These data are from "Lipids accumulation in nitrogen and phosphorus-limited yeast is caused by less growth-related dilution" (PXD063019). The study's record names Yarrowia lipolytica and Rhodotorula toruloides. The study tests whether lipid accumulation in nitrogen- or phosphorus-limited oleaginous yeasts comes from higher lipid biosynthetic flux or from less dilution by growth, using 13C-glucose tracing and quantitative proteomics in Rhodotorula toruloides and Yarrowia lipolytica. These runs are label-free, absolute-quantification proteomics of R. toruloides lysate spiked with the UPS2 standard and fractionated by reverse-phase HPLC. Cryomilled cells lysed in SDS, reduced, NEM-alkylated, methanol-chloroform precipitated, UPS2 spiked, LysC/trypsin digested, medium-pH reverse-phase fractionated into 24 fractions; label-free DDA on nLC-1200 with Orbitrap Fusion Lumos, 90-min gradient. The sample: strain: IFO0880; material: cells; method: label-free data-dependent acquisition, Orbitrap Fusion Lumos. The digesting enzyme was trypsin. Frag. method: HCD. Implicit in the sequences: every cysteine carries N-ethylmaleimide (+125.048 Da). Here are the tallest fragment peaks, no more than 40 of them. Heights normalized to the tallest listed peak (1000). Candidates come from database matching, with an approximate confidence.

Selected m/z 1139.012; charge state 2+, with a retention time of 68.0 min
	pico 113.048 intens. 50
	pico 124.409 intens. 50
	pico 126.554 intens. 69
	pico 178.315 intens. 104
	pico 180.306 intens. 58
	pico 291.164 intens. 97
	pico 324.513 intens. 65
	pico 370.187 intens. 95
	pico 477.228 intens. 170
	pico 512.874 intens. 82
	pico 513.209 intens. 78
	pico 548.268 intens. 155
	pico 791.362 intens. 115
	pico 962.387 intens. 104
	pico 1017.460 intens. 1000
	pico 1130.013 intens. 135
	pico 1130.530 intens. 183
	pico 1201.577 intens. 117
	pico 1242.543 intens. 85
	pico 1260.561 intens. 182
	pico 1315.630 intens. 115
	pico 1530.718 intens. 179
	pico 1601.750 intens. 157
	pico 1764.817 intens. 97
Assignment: GPGWDYAGSANALPEGWAGEGSK (prob. 99%)
Elemental formula: C101H141N27O34; Calculated mass: 2276.0134 Da; Bond coverage: 11 of 22; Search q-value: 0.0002; Observed mass: 2276.009 Da; Stretches of unproven order: G1-D5, G8-A10, P14-E15, G16-W17, G19-E20, G21-K23
Peak labels: 291.164 (y3); 477.228 (y5); 548.268 (y6); 791.362 (y8); 1017.460 (y10); 1130.530 (y11); 1201.577 (y12); 1315.630 (y13); 1530.718 (y16); 1601.750 (y17); 1764.817 (y18); 513.209 (b5); 962.387 (b10); 1260.561 (b13); 1242.543 (b13-H2O); 1130.013 (precursor-H2O(2+))